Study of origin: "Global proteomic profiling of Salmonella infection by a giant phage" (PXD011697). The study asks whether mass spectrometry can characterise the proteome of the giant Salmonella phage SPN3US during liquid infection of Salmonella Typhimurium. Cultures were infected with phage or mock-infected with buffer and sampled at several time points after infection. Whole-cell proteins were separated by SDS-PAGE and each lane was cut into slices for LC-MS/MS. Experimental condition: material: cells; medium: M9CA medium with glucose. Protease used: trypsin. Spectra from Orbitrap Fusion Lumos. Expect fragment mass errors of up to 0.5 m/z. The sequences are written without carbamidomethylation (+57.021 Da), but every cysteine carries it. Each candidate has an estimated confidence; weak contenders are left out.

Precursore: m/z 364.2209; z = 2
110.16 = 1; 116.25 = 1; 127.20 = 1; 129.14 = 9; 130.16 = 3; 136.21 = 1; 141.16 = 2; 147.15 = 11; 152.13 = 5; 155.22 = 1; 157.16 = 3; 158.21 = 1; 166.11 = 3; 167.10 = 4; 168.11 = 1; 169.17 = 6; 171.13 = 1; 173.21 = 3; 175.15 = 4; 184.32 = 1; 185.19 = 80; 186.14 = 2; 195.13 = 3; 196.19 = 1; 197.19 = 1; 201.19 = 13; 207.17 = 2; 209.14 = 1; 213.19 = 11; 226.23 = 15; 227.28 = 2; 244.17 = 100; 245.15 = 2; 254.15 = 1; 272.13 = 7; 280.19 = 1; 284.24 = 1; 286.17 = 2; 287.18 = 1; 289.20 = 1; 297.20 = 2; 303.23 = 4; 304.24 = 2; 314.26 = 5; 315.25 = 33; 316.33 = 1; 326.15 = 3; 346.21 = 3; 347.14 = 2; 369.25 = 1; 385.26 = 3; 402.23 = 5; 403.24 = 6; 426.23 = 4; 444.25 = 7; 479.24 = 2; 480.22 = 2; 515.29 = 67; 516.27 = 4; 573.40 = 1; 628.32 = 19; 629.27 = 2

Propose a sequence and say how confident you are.
VIAEAPK
How sure: firm, 99%

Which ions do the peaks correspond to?
129.14,y(1)-H2O
147.15,y(1)
185.19,a(2)
195.13,b(2)-H2O
213.19,b(2)
226.23,y(2)-H2O
244.17,y(2)
297.20,y(3)-H2O
315.25,y(3)
385.26,a(4)
426.23,y(4)-H2O
444.25,y(4)
515.29,y(5)
516.27,y(5) 13C
628.32,y(6)
629.27,y(6) 13C

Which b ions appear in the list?
b2.